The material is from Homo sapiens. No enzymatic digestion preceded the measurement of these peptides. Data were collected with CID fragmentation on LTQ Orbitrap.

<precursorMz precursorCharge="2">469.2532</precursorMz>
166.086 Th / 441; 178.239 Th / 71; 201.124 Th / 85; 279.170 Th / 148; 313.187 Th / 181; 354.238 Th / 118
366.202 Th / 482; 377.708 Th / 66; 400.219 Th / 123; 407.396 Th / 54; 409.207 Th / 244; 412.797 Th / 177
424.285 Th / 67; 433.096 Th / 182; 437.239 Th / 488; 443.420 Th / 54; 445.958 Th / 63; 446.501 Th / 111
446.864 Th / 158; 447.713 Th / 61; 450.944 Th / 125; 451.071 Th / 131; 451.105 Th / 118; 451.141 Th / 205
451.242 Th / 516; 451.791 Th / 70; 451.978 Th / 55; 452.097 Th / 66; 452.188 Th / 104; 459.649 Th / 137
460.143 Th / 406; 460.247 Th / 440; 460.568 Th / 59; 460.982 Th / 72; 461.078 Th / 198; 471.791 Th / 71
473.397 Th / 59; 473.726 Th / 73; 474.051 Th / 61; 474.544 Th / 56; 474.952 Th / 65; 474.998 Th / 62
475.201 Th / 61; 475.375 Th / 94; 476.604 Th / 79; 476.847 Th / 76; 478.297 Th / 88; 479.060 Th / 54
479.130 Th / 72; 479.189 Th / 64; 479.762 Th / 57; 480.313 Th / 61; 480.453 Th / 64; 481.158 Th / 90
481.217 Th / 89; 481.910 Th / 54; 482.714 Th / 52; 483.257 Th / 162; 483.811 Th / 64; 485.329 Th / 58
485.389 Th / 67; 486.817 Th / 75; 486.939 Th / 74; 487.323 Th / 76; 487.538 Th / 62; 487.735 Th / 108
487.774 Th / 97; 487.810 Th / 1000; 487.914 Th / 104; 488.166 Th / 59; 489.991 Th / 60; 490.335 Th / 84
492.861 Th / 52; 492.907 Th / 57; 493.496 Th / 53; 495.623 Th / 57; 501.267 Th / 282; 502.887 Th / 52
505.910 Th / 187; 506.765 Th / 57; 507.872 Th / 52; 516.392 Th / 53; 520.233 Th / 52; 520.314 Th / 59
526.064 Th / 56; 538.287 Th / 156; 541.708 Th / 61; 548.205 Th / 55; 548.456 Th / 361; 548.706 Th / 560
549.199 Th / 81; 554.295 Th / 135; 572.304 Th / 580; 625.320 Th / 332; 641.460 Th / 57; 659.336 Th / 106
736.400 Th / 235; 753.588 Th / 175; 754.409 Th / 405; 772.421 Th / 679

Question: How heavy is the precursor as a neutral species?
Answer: Computed: 936.492 Da. Method: (m/z − 1.00728) × 2.

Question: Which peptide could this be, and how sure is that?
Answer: ALQSTASLF (confidence 99%)

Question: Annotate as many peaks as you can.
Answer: {"b8": 772.42, "b6": 572.30, "y4": 437.24, "y3": 366.20, "y1": 166.09, "precursor-H2O^2": 460.25, "b8-H2O": 754.41, "y6": 625.32, "b5": 501.27, "b3": 313.19, "b5-H2O": 483.26, "y5": 538.29, "y2": 279.17, "b6-H2O": 554.30, "b4": 400.22, "b7": 659.34}

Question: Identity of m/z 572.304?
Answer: At m/z 572.304 the ion is b6, which denotes the first 6 residues (ALQSTA), charge 1+.

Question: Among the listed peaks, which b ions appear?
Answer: b3, b4, b5, b6, b7 and b8.

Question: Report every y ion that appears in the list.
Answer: y1, y2, y3, y4, y5 and y6.